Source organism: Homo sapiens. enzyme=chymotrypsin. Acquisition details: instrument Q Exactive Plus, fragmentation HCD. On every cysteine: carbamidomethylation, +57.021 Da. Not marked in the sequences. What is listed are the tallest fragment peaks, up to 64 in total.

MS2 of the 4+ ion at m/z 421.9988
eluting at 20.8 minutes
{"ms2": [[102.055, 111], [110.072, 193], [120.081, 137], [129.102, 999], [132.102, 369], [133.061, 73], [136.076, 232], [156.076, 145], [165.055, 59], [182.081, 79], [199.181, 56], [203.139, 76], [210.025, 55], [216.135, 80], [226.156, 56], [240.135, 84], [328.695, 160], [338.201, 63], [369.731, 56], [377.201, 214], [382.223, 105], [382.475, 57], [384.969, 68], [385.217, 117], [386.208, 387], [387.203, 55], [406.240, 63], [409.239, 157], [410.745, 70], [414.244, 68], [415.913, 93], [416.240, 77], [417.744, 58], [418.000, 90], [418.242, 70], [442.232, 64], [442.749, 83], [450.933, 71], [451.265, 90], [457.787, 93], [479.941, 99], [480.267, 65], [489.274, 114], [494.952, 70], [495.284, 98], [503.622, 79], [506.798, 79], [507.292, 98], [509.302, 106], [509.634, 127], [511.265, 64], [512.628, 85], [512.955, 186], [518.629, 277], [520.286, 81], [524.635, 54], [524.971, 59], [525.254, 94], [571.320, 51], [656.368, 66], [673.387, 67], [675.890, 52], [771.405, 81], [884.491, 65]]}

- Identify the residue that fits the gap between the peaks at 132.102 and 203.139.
  The gap comes to 71.037. The residue that fits is alanine (A), residue mass 71.037.

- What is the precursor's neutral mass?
  1683.966 Da, obtained as 4 × (m/z − 1.00728).

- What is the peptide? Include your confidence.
  RKENKDLKEKVNAL (99%)

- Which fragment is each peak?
    102.055 E immonium
  132.102 y1
  203.139 y2
  328.695 b5++
  338.201 b8+++
  377.201 b6-H2O++
  386.208 b6++
  414.244 b3
  417.744 precursor-NH3++++
  442.749 b7++
  457.787 y8++
  494.952 b12+++
  495.284 b12+++ isotope
  506.798 b8++
  511.265 b4-NH3
  518.629 b13+++
  571.320 b9++
  673.387 y6
  675.890 b11-H2O++
  771.405 b6
  884.491 b7

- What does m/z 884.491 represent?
  m/z 884.491, ion b7, the first 7 residues (RKENKDL), charge 1+.

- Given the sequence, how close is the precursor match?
  Calculated m/z 421.9981 implies an error of +1.7 ppm.

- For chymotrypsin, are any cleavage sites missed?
  Yes, 1: after L7.

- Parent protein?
  ERC protein 2 (ERC2, O15083), residues 619 to 632.